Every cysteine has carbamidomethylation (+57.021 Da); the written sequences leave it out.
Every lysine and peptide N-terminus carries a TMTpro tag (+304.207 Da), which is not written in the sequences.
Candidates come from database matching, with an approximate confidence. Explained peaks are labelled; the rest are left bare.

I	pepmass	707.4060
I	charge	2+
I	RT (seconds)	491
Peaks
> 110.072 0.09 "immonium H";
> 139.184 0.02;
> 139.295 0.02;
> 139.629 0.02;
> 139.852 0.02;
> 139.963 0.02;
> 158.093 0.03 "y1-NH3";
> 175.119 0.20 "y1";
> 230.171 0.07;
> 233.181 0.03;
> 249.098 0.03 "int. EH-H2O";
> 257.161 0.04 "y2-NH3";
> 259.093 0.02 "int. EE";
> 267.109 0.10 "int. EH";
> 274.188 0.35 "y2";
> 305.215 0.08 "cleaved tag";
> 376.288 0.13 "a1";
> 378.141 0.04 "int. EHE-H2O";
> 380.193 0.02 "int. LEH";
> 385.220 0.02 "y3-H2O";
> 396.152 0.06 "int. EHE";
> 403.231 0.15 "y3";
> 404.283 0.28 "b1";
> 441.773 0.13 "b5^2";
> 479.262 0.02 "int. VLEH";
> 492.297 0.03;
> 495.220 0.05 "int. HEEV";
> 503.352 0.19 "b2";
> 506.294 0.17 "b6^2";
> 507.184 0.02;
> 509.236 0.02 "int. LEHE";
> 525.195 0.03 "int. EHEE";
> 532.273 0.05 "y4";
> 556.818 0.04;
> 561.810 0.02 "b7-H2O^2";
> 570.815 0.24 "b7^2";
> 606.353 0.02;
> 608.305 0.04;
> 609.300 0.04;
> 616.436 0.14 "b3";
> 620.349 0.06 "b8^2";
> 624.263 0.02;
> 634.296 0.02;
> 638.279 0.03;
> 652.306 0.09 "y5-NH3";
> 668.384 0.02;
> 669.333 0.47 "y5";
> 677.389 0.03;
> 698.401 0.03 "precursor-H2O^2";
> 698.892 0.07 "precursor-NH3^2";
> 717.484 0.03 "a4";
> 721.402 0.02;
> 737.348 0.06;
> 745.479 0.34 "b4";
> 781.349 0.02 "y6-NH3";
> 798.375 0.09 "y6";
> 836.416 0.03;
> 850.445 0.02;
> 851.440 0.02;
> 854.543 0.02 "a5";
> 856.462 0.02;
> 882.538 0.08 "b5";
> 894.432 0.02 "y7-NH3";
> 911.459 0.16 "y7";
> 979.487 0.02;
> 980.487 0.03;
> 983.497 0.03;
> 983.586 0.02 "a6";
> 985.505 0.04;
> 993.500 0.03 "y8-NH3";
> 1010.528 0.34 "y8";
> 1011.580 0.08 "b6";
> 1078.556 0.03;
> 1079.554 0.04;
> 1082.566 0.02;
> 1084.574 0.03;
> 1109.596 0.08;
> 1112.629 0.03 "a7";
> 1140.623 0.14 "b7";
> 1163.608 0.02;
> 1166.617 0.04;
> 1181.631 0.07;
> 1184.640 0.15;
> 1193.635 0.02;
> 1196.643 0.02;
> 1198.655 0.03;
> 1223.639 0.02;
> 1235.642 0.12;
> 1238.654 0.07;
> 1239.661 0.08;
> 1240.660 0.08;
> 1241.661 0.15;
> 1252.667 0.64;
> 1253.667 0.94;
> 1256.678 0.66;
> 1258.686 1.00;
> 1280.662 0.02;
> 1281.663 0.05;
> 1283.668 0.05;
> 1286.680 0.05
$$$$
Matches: {"VVLEHEEVR": "99%"}
Mods: only the fixed ones
Mass error: +1.9 ppm
Explained intensity: 48%
Bond coverage: 8 of 8
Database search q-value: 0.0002
Measured neutral mass: 1412.797 Da
Stretches of unproven order: none

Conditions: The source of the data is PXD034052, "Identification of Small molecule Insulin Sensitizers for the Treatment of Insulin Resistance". The sample was sourced from Mus musculus. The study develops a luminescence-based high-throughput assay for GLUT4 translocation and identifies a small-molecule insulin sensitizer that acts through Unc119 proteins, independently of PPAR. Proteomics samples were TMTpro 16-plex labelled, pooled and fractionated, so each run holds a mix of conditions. Recorded for this sample: multiplex: pooled TMTpro-16plex channels of mixed experimental conditions. Digestion of the proteins employed trypsin. Instrument: Orbitrap Eclipse; fragmentation: HCD.